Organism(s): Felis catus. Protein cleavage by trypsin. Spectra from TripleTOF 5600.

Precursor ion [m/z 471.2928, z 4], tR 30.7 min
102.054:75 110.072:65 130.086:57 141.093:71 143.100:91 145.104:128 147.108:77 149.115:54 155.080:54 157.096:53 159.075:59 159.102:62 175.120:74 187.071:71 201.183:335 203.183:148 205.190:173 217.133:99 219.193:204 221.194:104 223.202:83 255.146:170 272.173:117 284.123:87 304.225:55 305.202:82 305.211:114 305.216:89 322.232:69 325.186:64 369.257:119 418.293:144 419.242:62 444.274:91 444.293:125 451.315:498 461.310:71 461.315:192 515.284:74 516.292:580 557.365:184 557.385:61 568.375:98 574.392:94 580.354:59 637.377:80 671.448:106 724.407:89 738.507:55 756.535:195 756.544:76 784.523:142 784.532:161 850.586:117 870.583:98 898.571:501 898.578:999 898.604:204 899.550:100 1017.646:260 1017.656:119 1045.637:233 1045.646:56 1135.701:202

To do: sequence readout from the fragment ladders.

At charge 4+, a precursor m/z of 471.2928 gives a neutral mass of 1881.142 Da.

y series from the C-terminal end, starting value H2O + H+ (19.018):
y1 451.315: +432.297 = K(+304.21)
y2 580.354: +129.039 = E
y3 637.377: +57.023 = G
y4 724.407: +87.030 = S
The whole peptide (MH+) lies 1157.74 above the last y ion, matching a gap that this step does not resolve

In the b series, reading runs from the N-terminus and begins at a proton (1.007):
b1 461.315: +460.308 = R with the terminal +304.21
b2 574.392: +113.077 = L/I
b3 671.448: +97.056 = P
b4 784.532: +113.084 = L/I
b5 898.578: +114.046 = N
b6 1045.646: +147.068 = F

Joining the ladders at b 1045.646 and y 724.407: 113.10 = L/I

Result: [iTRAQ8plex]-RLPLNFLSGEK[iTRAQ8plex], 1881.130 Da (calculated). Telling L from I takes more than these masses.

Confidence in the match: highly likely
Interpreted peaks: Imm-E (102.054) | whole tag (305.211) | internal-PLN (325.186) | y1 (451.315) | b1 (461.315) | b2-NH3 (557.365) | b2 (574.392) | y2 (580.354) | y3 (637.377) | b3 (671.448) | y4 (724.407) | a4 (756.535) | b4 (784.532) | a5 (870.583) | b5 (898.578) | a6 (1017.646) | b6 (1045.646)